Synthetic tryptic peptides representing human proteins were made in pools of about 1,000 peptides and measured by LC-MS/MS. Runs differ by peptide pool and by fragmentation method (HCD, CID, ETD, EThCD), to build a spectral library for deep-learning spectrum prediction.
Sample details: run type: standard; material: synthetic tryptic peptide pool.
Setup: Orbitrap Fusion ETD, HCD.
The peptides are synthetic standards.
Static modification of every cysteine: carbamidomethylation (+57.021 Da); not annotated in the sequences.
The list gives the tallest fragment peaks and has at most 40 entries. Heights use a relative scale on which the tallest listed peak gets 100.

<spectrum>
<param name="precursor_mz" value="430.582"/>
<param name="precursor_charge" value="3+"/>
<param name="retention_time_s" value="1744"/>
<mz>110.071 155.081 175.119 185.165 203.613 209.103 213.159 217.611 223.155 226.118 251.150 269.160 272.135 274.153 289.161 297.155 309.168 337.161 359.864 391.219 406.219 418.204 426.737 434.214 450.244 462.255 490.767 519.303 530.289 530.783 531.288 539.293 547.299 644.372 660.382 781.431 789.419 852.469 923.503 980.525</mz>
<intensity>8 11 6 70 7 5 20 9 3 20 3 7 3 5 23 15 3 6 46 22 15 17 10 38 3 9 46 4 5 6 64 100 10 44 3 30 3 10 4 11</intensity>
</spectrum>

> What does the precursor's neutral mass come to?
A neutral mass of 1288.724 Da follows from (m/z − 1.00728) × 3.

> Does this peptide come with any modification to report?
No modification to report.

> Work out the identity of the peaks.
[(175.119, "y_1 +R"), (289.161, "y_2 +N"), (418.204, "y_3 +E"), (531.288, "y_4 +L"), (644.372, "y_5 +I"), (781.431, "y_6 +H"), (391.219, "y_6++"), (852.469, "y_7 +A"), (426.737, "y_7++"), (923.503, "y_8 +A"), (462.255, "y_8++"), (980.525, "y_9 +G"), (490.767, "y_9++"), (539.293, "y_10++ +P"), (359.864, "y_10+++"), (213.159, "b_2 +IV"), (272.135, "y_2-NH3"), (530.289, "y_10-H2O++"), (530.783, "y_10-NH3++"), (185.165, "a_2"), (155.081, "int. PG"), (209.103, "int. AH"), (223.155, "int. HI-CO"), (226.118, "int. PGA"), (251.150, "int. HI"), (297.155, "int. PGAA"), (337.161, "int. GAAH"), (434.214, "int. PGAAH"), (547.299, "int. PGAAHI"), (110.071, "H immonium")]

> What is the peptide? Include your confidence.
IVPGAAHILENR 0.99